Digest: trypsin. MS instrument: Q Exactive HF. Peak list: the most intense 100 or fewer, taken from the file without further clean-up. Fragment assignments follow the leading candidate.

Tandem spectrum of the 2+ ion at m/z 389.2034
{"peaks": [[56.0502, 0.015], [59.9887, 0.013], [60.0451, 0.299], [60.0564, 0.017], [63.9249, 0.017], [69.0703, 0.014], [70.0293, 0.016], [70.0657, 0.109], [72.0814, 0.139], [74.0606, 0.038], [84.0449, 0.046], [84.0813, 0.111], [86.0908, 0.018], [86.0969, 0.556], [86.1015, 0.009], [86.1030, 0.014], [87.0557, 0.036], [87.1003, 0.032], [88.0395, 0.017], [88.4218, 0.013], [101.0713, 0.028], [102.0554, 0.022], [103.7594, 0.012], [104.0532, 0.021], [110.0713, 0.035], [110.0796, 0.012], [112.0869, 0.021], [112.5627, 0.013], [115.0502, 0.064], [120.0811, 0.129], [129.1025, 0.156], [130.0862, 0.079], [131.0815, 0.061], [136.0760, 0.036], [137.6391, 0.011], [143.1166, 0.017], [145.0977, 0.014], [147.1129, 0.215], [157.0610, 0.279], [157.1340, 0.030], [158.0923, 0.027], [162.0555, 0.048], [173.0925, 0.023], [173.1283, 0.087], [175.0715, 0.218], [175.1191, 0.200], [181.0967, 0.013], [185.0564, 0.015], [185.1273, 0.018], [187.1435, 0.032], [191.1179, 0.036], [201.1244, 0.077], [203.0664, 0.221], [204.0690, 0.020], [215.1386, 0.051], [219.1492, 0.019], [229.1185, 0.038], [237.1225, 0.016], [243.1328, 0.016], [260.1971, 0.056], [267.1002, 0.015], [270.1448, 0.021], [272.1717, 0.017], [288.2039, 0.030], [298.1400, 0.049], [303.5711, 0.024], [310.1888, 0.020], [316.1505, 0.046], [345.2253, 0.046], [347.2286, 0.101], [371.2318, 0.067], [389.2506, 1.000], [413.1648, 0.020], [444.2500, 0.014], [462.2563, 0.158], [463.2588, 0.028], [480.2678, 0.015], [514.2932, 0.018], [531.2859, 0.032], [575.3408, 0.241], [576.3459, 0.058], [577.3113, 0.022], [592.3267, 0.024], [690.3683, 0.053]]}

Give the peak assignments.
147.11 -> y1; 260.20 -> y2; 347.23 -> y3; 462.26 -> y4; 575.34 -> y5; 690.37 -> y6; 203.07 -> b2; 316.15 -> b3; 129.10 -> y1-H2O; 130.09 -> y1-NH3; 444.25 -> y4-H2O; 185.06 -> b2-H2O; 298.14 -> b3-H2O; 413.16 -> b4-H2O; 60.05 -> a1; 175.07 -> a2; 173.13 -> internal-SL-CO; 201.12 -> internal-SL; 229.12 -> internal-DL; 84.08 -> imm K-NH3; 86.10 -> imm L/I; 88.04 -> imm D; 204.07 -> b2 13C; 463.26 -> y4 13C; 576.35 -> y5 13C

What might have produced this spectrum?
SDLDSLK (secure, 99%)

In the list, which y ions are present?
y1, y2, y3, y4, y5 and y6.